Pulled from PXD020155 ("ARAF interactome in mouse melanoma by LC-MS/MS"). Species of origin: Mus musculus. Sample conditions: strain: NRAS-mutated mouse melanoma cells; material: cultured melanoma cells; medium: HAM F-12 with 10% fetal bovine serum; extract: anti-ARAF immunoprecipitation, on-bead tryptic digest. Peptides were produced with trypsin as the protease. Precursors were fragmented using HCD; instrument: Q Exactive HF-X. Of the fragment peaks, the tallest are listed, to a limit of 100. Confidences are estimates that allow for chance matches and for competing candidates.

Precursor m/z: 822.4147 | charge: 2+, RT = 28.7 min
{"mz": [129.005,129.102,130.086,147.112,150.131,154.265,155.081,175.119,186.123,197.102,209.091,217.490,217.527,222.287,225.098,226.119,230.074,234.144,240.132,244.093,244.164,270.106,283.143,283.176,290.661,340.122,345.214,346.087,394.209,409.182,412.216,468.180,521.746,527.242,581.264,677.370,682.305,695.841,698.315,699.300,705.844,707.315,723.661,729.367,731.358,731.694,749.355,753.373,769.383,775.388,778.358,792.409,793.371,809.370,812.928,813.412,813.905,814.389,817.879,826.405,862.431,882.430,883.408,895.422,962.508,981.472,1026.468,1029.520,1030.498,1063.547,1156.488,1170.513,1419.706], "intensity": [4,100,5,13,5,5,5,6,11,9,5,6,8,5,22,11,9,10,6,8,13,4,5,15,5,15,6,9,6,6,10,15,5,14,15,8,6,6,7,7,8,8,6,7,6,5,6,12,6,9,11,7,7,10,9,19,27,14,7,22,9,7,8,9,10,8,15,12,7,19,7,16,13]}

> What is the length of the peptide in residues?
The peptide is 15 residues long.

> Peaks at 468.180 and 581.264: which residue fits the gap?
Spacing 113.084 -> leucine or isoleucine (L/I), residue mass 113.084.

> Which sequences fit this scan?
SHDQLTGLDSEKVSK
Confidence: 99%

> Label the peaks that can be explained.
129.102 (y1-18), 130.086 (y1-17), 147.112 (y1), 197.102 (a2), 225.098 (b2), 234.144 (y2), 340.122 (b3), 468.180 (b4), 581.264 (b5), 677.370 (y6), 682.305 (b6), 705.844 (b13(2+)), 749.355 (b14(2+)), 775.388 (y7-17), 792.409 (y7), 813.412 (prec-18(2+)), 813.905 (prec-17(2+)), 962.508 (y9), 1063.547 (y10), 1419.706 (y13)

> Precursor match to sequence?
Calc. m/z 822.4154, error -0.8 ppm.

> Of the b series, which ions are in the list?
b2, b3, b4, b5, b6, b13 and b14.

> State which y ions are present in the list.
y1, y2, y6, y7, y9, y10 and y13.